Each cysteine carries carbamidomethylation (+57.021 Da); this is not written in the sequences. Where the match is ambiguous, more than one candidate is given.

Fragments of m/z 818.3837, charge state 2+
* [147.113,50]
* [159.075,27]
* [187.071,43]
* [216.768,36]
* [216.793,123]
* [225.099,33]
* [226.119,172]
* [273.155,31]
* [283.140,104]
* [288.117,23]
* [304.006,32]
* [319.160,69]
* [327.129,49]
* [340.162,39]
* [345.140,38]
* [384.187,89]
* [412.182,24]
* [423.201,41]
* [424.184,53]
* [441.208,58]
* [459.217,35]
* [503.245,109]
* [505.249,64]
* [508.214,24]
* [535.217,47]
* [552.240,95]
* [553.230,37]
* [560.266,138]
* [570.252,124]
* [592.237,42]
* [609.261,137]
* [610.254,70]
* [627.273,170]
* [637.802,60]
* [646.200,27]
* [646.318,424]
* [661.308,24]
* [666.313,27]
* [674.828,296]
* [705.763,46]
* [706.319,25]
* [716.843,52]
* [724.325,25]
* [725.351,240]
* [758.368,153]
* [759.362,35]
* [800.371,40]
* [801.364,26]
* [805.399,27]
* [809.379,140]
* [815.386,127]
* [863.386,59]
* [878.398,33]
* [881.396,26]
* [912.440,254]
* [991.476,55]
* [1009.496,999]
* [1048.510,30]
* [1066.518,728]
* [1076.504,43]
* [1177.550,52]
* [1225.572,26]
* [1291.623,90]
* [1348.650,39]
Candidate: GETGPQGPPGPTGPSGDK
P(correct): 99%
Formula: C68H106N20O27
Matched intensity: 86%
Backbone bonds with an ion: 13 of 17
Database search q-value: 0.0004
Protein: Collagen alpha-1(III) chain (COL3A1, P04258)
Organism: Bos taurus
Neutral mass: 1634.753 Da
Termini: one end was not made by the enzyme
Order not fixed by the main ion series: G1-E2, P5-Q6, P14-S15, G16-D17
Matched peaks: 147.113 [y1], 159.075 [a2], 187.071 [b2], 226.119 [internal-PQ], 283.140 [internal-GPQ], 288.117 [b3], 319.160 [y3], 327.129 [b4-H2O], 340.162 [internal-GPQG], 345.140 [b4], 384.187 [internal-TGPQ], 424.184 [b5-H2O], 503.245 [y5], 505.249 [y11(2+)], 552.240 [b6-H2O], 553.230 [b6-NH3], 560.266 [y6], 570.252 [b6], 609.261 [b7-H2O], 627.273 [b7], 637.802 [y14-NH3(2+)], 646.318 [y14(2+)], 661.308 [y7], 666.313 [y15-NH3(2+)], 674.828 [y15(2+)], 706.319 [b8-H2O], 716.843 [y16-NH3(2+)], 724.325 [b8], 725.351 [y16(2+)], 758.368 [y8], 809.379 [parent-H2O(2+)], 815.386 [y9], 878.398 [b10], 912.440 [y10], 991.476 [y11-H2O], 1009.496 [y11], 1048.510 [y12-H2O], 1066.518 [y12], 1076.504 [b12], 1177.550 [y13-NH3], 1291.623 [y14], 1348.650 [y15]

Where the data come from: Derived from Bos taurus. Conditions of this sample: material: testes parenchyma. For digestion, trypsin was used. Tandem mass spectra were obtained on Q Exactive by means of HCD fragmentation.